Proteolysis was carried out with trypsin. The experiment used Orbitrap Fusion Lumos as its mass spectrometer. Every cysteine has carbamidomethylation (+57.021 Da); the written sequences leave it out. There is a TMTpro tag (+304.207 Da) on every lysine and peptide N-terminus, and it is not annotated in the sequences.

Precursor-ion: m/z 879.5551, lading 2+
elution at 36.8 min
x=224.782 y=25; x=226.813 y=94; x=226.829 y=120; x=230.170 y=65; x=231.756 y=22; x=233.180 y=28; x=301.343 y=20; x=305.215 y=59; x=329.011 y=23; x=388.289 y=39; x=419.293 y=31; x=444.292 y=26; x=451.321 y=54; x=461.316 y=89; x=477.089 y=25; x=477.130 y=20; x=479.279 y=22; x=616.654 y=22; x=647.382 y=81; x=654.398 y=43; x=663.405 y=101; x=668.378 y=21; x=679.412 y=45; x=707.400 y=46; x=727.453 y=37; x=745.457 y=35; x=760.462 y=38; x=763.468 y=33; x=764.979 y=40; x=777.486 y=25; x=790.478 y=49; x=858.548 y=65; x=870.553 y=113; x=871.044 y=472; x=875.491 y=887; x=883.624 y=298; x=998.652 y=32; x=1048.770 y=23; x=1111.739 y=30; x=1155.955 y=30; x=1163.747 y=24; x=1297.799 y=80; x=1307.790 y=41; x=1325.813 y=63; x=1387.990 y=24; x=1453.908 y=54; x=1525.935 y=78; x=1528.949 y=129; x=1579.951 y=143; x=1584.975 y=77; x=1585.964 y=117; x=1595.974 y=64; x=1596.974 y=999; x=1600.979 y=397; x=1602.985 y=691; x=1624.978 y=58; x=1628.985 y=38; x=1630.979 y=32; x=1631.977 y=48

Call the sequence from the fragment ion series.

Since the precursor at m/z 879.5551 has charge 2+, its neutral mass is 1757.096 Da.

For the y series, read from the C-terminus and start from water plus a proton (19.018):
y1 451.321: +432.303 = K(+304.21)
y2 883.624: +432.303 = K(+304.21)
y3 998.652: +115.028 = D
y4 1111.739: +113.087 = L/I
y(n) 1297.799: +186.060 = a gap consistent with W, or A + D, or E + G
MH+ - last y ion: 460.30 = R with the terminal +304.21

b-ion ladder, read starting at the N-terminus, from a single proton (1.007):
b1 461.316: +460.309 = R with the terminal +304.21
b(n) 647.382: +186.066 = a gap consistent with W, or A + D, or E + G
b(n) 760.462: +113.080 = L/I
b(n) 875.491: +115.029 = D
b(n) 1307.790: +432.299 = K(+304.21)
Gap between the last b ion and the whole peptide (MH+, less water): 432.30 = K(+304.21)

Together the steps give R[gap 186.066]LDKK, with each open stretch written as its mass. L stands for leucine or isoleucine, which have the same mass.

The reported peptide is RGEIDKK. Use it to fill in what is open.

Gap 186.066 -> GE (186.064)
Calculated mass 1757.098 Da; observed 1757.096 Da.

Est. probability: 0.95
Matched peaks:
875.491: b5
871.044: precursor-NH3(2+)
883.624: y2
870.553: precursor-H2O(2+)
461.316: b1
647.382: b3
1297.799: y6
305.215: cleaved tag
451.321: y1
654.398: b6(2+)
1307.790: b6
760.462: b4
998.652: y3
1111.739: y4